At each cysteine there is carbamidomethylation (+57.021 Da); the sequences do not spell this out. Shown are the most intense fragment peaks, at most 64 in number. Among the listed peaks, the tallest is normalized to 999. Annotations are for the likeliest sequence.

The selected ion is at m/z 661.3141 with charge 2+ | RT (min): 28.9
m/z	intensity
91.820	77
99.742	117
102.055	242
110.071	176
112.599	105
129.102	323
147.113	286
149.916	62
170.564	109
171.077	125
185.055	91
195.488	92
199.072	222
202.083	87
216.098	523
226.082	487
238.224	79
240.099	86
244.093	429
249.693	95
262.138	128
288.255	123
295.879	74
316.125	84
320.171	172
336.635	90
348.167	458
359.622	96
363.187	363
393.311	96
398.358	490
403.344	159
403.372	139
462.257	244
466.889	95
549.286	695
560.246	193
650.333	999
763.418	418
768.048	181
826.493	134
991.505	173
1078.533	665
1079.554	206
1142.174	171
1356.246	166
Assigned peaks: y1 (147.113); y2 (262.138); y3 (363.187); y4 (462.257); y5 (549.286); y6 (650.333); y7 (763.418); y9 (991.505); y10 (1078.533); b2 (244.093); y1-18 (129.102); b2-18 (226.082); a2 (216.098); internal-SN (202.083); internal-SNN (316.125); imm. E (102.055)
Assignment: NESNNLTSVTDK, very strong
Modifications: none
Formula: C52H88N16O24
Theoretical neutral mass: 1320.6157 Da
Intensity explained: 58%
Cleavages seen: 9 of 11
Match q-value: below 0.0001
Measured neutral mass: 1320.614 Da
Order not fixed by the main ion series: N1-E2

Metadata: The origin of the sample is Schistosoma mansoni. Recorded for this sample: material: esophageal fragment of adult worm; time: adult, 45 days after mouse infection. Cleaved with trypsin. What were the spectra measured on? Q Exactive HF.